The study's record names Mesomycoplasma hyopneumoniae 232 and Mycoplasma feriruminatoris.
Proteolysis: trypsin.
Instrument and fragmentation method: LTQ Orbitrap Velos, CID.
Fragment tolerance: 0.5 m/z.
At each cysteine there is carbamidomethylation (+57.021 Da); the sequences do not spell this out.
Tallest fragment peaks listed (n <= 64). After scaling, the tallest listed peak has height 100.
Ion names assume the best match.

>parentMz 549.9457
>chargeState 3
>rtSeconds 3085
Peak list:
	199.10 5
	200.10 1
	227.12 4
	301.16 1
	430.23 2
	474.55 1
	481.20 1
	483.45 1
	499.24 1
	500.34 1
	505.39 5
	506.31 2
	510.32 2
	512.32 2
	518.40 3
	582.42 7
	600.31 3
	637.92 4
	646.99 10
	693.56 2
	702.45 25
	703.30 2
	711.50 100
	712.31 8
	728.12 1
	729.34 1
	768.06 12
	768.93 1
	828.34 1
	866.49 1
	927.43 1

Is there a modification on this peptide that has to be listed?
None.

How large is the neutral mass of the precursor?
A neutral mass of 1646.815 Da follows from (m/z − 1.00728) × 3.

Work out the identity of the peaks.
[(199.10, "a2"), (227.12, "b2"), (430.23, "y4-H2O"), (582.42, "y11++"), (637.92, "y12-H2O++"), (646.99, "y12++"), (702.45, "y13-H2O++"), (711.50, "y13++"), (768.06, "y14++")]

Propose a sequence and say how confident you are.
IIEESGASFHESLTK (0.99)

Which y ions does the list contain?
y11, y12, y13 and y14.